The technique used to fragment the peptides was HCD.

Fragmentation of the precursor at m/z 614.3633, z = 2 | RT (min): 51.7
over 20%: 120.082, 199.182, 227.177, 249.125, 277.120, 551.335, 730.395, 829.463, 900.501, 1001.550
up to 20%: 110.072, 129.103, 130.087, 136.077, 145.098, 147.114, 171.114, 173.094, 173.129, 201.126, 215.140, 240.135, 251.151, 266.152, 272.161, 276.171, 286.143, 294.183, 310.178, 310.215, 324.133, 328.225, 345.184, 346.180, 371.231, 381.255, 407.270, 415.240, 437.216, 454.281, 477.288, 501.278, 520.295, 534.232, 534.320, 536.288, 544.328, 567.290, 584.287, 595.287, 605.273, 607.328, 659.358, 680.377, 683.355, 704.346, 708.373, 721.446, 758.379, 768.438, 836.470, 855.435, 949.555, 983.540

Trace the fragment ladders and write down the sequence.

Given a precursor m/z of 614.3633 and a charge of 2+, the neutral mass equals 1226.712 Da.

y ions: C-terminus first, starting mass water plus a proton (19.018):
y1 147.114: +128.096 = K
y2 294.183: +147.069 = F
y3 407.270: +113.087 = L/I
y4 544.328: +137.058 = H
y5 659.358: +115.030 = D
y6 730.395: +71.037 = A
y7 829.463: +99.068 = V
y8 900.501: +71.038 = A
y9 1001.550: +101.049 = T
Delta mass, final y ion to intact peptide (MH+): 226.17 = possibly L/I + L/I

Beginning at a proton (1.007), read the b ions from the N-terminus:
b2 227.177: +226.170 = possibly L/I + L/I
b3 328.225: +101.048 = T

These singly charged ions give only part of the sequence: (226.170 Da)TAVADHLFK. Leu and Ile weigh the same, so both are written L.

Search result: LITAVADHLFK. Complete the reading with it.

LI accounts for the 226.170 gap (calc. 226.168).
Whole peptide: calculated 1226.702 Da, measured 1226.712.

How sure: 99%
What each peak is: y(1) 147.114, y(2) 294.183, y(3) 407.270, y(4) 544.328, y(5) 659.358, y(6) 730.395, y(7) 829.463, y(7)++ 415.240, y(8) 900.501, y(9) 1001.550, y(9)++ 501.278, b(2) 227.177, b(3) 328.225, y(1)-H2O 129.103, y(1)-NH3 130.087, y(2)-H2O 276.171, y(9)-H2O 983.540, b(3)-H2O 310.215, b(4)-H2O 381.255, a(2) 199.182, int. TA-CO 145.098, int. AV 171.114, int. TA 173.094, int. IT 215.140, int. HL 251.151, int. TAV 272.161, int. VAD 286.143, int. ADH 324.133, int. ADHL 437.216, immonium H 110.072, immonium F 120.082